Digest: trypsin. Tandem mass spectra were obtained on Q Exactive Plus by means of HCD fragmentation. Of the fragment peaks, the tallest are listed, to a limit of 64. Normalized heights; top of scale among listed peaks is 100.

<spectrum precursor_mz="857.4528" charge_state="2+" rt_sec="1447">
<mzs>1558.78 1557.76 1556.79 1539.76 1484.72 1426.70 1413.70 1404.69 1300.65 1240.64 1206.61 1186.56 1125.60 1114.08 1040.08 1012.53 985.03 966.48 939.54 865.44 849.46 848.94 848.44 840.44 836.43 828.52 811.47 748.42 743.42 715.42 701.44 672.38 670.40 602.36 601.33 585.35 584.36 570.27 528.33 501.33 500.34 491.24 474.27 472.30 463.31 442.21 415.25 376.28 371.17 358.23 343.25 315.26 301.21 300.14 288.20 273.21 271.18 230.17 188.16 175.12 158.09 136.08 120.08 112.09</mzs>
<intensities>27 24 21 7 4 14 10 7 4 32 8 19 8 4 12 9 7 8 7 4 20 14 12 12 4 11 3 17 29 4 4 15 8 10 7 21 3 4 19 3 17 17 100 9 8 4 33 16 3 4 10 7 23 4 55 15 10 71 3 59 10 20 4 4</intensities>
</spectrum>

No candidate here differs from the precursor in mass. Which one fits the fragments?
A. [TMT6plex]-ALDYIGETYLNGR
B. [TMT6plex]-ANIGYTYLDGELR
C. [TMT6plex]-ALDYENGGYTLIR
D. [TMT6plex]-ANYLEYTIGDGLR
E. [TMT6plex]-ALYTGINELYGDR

B - [TMT6plex]-ANIGYTYLDGELR.

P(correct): 0.99
Fragment annotation:
| m/z | ion |
|---|---|
| 474.27 | y4 |
| 230.17 | tag ion |
| 175.12 | y1 |
| 288.20 | y2 |
| 415.25 | b2 |
| 1240.64 | b9 |
| 301.21 | b1 |
| 585.35 | b4 |
| 849.46 | b6 |
| 136.08 | Imm-Y |
| 528.33 | b3 |
| 1186.56 | y10 |
| 748.42 | b5 |
| 500.34 | a3 |
| 273.21 | a1 |
| 1426.70 | b11 |
| 848.94 | prec-NH3^2 |
| 848.44 | prec-H2O^2 |
| 1413.70 | y12 |
| 158.09 | y1-NH3 |
| 271.18 | y2-NH3 |
| 1012.53 | b7 |
| 966.48 | y8 |
| 1125.60 | b8 |
| 865.44 | y7 |
| 112.09 | Imm-R-NH3 |